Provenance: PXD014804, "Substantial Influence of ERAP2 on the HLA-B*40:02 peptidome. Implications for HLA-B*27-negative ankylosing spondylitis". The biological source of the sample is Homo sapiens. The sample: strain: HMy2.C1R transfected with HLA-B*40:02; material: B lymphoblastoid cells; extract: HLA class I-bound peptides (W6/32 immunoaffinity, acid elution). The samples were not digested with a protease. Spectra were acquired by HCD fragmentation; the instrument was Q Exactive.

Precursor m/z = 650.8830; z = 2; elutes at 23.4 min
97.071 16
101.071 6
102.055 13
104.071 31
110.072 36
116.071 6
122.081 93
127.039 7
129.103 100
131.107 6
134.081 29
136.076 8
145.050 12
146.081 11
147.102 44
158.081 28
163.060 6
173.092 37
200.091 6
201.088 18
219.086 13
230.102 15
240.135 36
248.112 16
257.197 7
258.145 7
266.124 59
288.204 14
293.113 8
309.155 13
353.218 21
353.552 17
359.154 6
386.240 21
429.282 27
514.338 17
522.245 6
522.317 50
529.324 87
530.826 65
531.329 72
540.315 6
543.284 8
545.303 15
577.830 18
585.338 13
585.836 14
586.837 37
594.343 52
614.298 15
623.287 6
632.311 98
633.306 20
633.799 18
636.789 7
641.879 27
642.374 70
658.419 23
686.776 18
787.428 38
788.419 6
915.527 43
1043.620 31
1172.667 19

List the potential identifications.
KEKKELQERL
Confidence: firm
Lower-ranked matches: none found

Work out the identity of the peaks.
101.071 is immonium Q | 102.055 is immonium E | 240.135 is b2-H2O | 258.145 is b2 | 288.204 is y2 | 386.240 is b3 | 514.338 is b4 | 522.317 is y8(2+) | 545.303 is y4 | 577.830 is y9-H2O(2+) | 585.338 is b9(2+) | 585.836 is b9(2+) isotope | 586.837 is y9(2+) | 641.879 is precursor-H2O(2+) | 642.374 is precursor-NH3(2+) | 787.428 is y6 | 915.527 is y7 | 1043.620 is y8 | 1172.667 is y9

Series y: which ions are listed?
y2, y4, y6, y7, y8 and y9.

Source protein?
Eukaryotic translation initiation factor 3 subunit A (EIF3A, Q14152), residues 679 to 688.